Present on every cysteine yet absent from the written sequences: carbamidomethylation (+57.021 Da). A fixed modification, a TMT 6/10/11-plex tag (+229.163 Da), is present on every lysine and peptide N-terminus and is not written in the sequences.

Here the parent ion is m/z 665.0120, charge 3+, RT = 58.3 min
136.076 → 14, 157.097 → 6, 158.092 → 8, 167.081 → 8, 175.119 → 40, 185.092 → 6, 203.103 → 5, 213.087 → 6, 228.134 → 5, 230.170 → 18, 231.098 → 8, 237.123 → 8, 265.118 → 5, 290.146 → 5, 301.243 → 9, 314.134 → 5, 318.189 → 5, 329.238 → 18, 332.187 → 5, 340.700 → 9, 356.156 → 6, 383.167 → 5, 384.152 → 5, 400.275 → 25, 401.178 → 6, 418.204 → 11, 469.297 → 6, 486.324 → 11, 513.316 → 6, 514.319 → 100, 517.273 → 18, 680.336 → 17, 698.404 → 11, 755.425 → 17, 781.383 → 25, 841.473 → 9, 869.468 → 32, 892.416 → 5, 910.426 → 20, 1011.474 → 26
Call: VANPSGNLTETYVQDR
Chance of being right: 99%
Alternatives: nothing close
Mods: only the fixed ones
Elemental formula: C82[13C]4H138N23[15N]O30
Calculated mass: 1992.0115 Da
Share of listed intensity explained: 92%
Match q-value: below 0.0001
Species: Homo sapiens
Precursor neutral mass: 1992.014 Da
Stretches of unproven order: P4-S5
Peak identities:
136.076 → 14 imm(Y), 157.097 → 6 int(PS-CO), 158.092 → 8 y1-NH3, 167.081 → 8 int(PS-H2O), 175.119 → 40 y1, 185.092 → 6 int(PS), 203.103 → 5 int(TE-CO), 213.087 → 6 int(TE-H2O), 228.134 → 5 int(NL), 230.170 → 18 cleaved tag, 231.098 → 8 int(TE), 237.123 → 8 int(TY-CO), 265.118 → 5 int(TY), 290.146 → 5 y2, 301.243 → 9 a1, 314.134 → 5 ?, 318.189 → 5 ?, 329.238 → 18 b1, 332.187 → 5 ?, 340.700 → 9 ?, 356.156 → 6 int(NPSG), 383.167 → 5 ?, 384.152 → 5 ?, 400.275 → 25 b2, 401.178 → 6 y3-NH3, 418.204 → 11 y3, 469.297 → 6 ?, 486.324 → 11 a3, 513.316 → 6 ?, 514.319 → 100 b3, 517.273 → 18 y4, 680.336 → 17 y5, 698.404 → 11 b5, 755.425 → 17 b6, 781.383 → 25 y6, 841.473 → 9 a7, 869.468 → 32 b7, 892.416 → 5 y7-H2O, 910.426 → 20 y7, 1011.474 → 26 y8

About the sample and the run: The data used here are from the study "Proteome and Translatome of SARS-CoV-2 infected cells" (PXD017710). Sample origin: Homo sapiens. Sample details: run type: fraction series; material: cells; fraction: 3. The peptides come from proteins digested with trypsin. Spectra from Q Exactive HF, fragmentation method HCD.